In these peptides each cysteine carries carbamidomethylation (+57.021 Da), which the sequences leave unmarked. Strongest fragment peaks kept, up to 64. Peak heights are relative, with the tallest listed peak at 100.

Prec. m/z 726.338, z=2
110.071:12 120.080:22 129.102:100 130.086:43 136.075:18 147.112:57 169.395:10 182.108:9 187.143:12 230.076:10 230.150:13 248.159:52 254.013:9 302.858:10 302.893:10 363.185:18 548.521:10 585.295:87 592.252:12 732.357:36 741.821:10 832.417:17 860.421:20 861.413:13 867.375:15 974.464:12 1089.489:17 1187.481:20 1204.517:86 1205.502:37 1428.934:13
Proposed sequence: RIEADFQNDDTK
ID confidence: 99%
Mods: none; Elemental formula: C60H94N18O24; Explained intensity: 76%; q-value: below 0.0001; Protein match: BICD (MEDL_60630, A0A8S3V3Q7); Stretches of unproven order: R1-D5
Peaks accounted for: 147.11 -> y1; 248.16 -> y2; 363.19 -> y3; 592.25 -> y5; 867.38 -> y7; 585.30 -> b5; 732.36 -> b6; 860.42 -> b7; 974.46 -> b8; 1089.49 -> b9; 1204.52 -> b10; 129.10 -> y1-H2O; 130.09 -> y1-NH3; 230.15 -> y2-H2O; 1187.48 -> b10-NH3; 230.08 -> internal ND; 120.08 -> imm F

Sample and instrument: Origin (species): Mytilus edulis. Conditions of this sample: material: digestive gland mitochondria; extract: phosphoprotein enrichment; treatment: hypoxia-reoxygenation (10 min anoxia, 15 min reoxygenation). Digested with trypsin. Instrument: Q Exactive.